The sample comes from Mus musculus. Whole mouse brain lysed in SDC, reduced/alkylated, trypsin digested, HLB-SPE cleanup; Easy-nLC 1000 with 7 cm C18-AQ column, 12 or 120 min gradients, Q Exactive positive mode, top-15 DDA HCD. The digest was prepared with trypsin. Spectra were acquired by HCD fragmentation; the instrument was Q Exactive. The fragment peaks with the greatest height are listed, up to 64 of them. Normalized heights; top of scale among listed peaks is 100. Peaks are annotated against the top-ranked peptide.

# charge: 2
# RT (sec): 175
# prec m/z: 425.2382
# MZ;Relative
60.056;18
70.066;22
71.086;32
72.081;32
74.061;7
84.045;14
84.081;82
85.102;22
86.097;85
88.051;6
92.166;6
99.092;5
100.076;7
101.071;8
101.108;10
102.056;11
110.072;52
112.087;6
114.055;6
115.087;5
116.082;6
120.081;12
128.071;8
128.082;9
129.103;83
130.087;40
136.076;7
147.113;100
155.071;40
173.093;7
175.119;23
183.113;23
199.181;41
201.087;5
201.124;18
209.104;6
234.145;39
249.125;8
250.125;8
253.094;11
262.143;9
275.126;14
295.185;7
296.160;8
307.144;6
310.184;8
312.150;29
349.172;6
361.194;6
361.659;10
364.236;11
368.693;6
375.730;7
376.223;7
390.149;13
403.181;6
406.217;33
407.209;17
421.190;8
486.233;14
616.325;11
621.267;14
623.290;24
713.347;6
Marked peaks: y1 +K = 147.113, y2 +S = 234.145, y3 +D = 349.172, y4 +H = 486.233, y5 +H = 623.290, y5 2+ = 312.150, y6 2+ +I = 368.693, b3 +LIH = 364.236, b5 +HD = 616.325, y1-H2O = 129.103, y1-NH3 = 130.087, a2 = 199.181, immonium K-NH3 = 84.081, immonium L/I = 86.097, immonium K = 101.108, immonium H = 110.072
Suggested sequence: LIHHDSK
Estimated confidence: 99%
Could also be: none
PTMs: none | Monoisotopic mass: 848.4505 Da | Backbone bonds with an ion: 6 of 6 | Species: Mus musculus